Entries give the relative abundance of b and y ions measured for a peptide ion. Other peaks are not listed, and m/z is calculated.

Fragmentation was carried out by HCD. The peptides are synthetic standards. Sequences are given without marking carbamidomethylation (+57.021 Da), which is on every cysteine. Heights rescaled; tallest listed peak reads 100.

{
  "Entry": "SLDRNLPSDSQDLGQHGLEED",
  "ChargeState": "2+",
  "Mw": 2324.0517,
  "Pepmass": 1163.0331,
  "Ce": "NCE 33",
  "mz": [472.2514, 586.2944, 699.2944, 699.3784, 882.4190, 884.3745, 910.9297, 967.4717, 997.4585, 998.4902, 1005.4616, 1031.9930, 1096.5144, 1213.5808, 1328.6077, 1441.6918, 1626.7719],
  "h": [17, 21, 32, 38, 47, 22, 85, 20, 22, 100, 21, 45, 16, 13, 78, 16, 37],
  "assignment": ["b4", "b5", "y6", "b6", "b16²⁺", "y8", "b17²⁺", "b18²⁺", "y9", "b9", "y18²⁺", "b19²⁺", "b20²⁺", "b11", "b12", "b13", "b15"]
}

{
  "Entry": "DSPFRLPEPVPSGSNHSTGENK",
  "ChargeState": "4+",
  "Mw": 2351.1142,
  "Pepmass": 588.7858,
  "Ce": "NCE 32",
  "mz": [147.1128, 203.0663, 261.1557, 386.6828, 405.5181, 407.2163, 447.2198, 471.7376, 515.7311, 520.2640, 548.2675, 559.2471, 569.7982, 603.2885, 607.7734, 635.2995, 657.3077, 685.0081, 705.8340, 716.3726, 717.3590, 746.3697, 772.3584, 813.4254, 886.4013, 942.4680, 973.4333, 1030.4548, 1117.4868, 1138.5891, 1214.5397],
  "h": [5, 6, 10, 1, 15, 2, 2, 2, 5, 4, 4, 12, 2, 3, 100, 8, 3, 2, 3, 5, 7, 1, 3, 1, 2, 22, 1, 3, 5, 4, 11],
  "assignment": ["y1", "b2", "y2", "y7²⁺", "y12³⁺", "b7²⁺", "y4", "b8²⁺", "y10²⁺", "b9²⁺", "y5", "y11²⁺", "b10²⁺", "b5", "y12²⁺", "y6", "y13²⁺", "y19³⁺", "y14²⁺", "b6", "y20³⁺", "y21³⁺", "y7", "b7", "y8", "b8", "y9", "y10", "y11", "b10", "y12"]
}

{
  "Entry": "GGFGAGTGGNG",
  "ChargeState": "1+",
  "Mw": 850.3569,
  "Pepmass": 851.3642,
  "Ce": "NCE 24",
  "mz": [190.0822, 247.1037, 304.1252, 319.1401, 390.1772, 405.1729, 447.1987, 462.1943, 533.2314, 548.2463, 590.2529, 605.2678, 662.2892, 737.3213, 776.3322, 794.3428],
  "h": [4, 2, 7, 4, 13, 43, 14, 100, 36, 37, 66, 23, 22, 32, 42, 3],
  "assignment": ["y2", "y3", "y4", "b4", "b5", "y5", "b6", "y6", "y7", "b7", "y8", "b8", "b9", "y9", "b10", "y10"]
}

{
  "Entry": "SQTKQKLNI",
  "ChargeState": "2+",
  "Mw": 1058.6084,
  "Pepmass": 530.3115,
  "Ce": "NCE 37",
  "mz": [132.1019, 216.0979, 246.1448, 308.1949, 317.1456, 351.2007, 407.7427, 422.7662, 445.2405, 464.7642, 487.3239, 573.2991, 615.3824, 701.3940, 743.4774, 814.4781, 844.5251, 928.5211],
  "h": [13, 100, 36, 1, 17, 1, 10, 6, 5, 13, 24, 22, 14, 10, 16, 11, 23, 3],
  "assignment": ["y1", "b2", "y2", "y5²⁺", "b3", "b6²⁺", "b7²⁺", "y7²⁺", "b4", "b8²⁺", "y4", "b5", "y5", "b6", "y6", "b7", "y7", "b8"]
}

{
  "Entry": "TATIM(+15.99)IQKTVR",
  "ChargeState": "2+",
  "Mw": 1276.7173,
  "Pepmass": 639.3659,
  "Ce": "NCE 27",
  "mz": [173.0921, 175.1190, 274.1397, 274.1874, 375.2350, 387.2238, 446.2577, 502.7997, 503.3300, 553.3235, 588.8421, 744.4727, 891.5081, 1004.5921, 1105.6398],
  "h": [13, 28, 24, 5, 17, 3, 16, 31, 16, 100, 19, 37, 58, 15, 16],
  "assignment": ["b2", "y1", "b3", "y2", "y3", "b4", "y7²⁺", "y8²⁺", "y4", "y9²⁺", "y10²⁺", "y6", "y7", "y8", "y9"]
}

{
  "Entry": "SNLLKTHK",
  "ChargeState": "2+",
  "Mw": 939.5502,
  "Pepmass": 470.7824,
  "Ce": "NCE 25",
  "mz": [147.1128, 202.0822, 284.1717, 315.1663, 370.2449, 385.2194, 397.7296, 427.2664, 428.2504, 513.3143, 556.3453, 626.3984, 657.3930, 739.4825, 794.4519],
  "h": [35, 100, 11, 57, 26, 31, 5, 21, 16, 43, 2, 78, 9, 47, 26],
  "assignment": ["y1", "b2", "y2", "b3", "y6²⁺", "y3", "b7²⁺", "y7²⁺", "b4", "y4", "b5", "y5", "b6", "y6", "b7"]
}